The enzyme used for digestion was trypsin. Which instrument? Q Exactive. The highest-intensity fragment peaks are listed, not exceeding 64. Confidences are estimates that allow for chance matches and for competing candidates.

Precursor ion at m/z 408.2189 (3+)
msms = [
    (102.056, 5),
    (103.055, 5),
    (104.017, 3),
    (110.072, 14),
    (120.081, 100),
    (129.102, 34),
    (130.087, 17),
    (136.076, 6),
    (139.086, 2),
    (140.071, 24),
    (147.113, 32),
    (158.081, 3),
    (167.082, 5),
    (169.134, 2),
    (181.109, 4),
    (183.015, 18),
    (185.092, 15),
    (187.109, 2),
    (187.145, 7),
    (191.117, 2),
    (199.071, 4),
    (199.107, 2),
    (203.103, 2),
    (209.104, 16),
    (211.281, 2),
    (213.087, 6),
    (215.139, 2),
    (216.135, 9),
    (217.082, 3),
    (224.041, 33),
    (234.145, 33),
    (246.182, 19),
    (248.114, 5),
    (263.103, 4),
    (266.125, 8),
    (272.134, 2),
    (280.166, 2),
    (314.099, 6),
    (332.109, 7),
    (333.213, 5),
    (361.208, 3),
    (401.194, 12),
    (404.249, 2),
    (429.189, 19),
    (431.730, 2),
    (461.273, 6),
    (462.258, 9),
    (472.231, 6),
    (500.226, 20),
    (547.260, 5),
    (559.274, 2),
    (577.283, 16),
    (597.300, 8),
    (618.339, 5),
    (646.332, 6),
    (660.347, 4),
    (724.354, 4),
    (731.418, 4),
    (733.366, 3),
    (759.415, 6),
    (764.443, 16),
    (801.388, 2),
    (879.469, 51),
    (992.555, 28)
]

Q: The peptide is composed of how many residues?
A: Number of residues: 11.

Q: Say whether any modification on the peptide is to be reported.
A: No modifications to list.

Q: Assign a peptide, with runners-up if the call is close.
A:
  ETLDRFGAVSK (almost certain)

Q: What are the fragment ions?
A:
a1 102.056
immonium F 120.081
y1-H2O 129.102
y1-NH3 130.087
y1 147.113
VS internal 187.109
TL-CO internal 187.145
a2 203.103
b2-H2O 213.087
TL internal 215.139
y2-H2O 216.135
y2 234.145
DR internal 272.134
y3 333.213
y4 404.249
y5 461.273
b5-H2O 597.300
y7 764.443
b7-H2O 801.388
y8 879.469
y9 992.555

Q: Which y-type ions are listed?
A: y1, y2, y3, y4, y5, y7, y8 and y9.

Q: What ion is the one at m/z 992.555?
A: The peak at m/z 992.555 comes from y9, that is, the last 9 residues (LDRFGAVSK), charge 1+.